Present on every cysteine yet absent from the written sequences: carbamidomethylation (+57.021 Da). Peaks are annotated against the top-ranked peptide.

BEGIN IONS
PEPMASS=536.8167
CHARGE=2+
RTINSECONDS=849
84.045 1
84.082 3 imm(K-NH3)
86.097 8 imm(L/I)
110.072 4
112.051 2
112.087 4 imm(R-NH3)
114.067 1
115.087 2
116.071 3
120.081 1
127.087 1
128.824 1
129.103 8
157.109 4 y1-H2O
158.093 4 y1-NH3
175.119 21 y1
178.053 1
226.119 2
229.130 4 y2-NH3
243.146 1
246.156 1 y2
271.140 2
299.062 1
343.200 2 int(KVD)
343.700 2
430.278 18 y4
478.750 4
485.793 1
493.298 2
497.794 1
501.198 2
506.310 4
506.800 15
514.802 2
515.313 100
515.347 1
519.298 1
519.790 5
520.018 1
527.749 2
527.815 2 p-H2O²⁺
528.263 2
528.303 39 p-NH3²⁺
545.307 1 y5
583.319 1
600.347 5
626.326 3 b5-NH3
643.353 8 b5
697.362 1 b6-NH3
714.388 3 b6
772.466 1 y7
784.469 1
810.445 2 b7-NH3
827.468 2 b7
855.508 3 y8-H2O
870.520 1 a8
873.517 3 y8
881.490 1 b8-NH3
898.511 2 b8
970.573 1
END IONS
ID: [+43.0058]-RTKVDALAR (medium)

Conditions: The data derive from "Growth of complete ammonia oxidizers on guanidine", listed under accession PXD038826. The sample derives from Candidatus Nitrospira inopinata. Proteolysis was carried out with trypsin. Mass spectrometer: Q Exactive HF. Fragmentation method: HCD.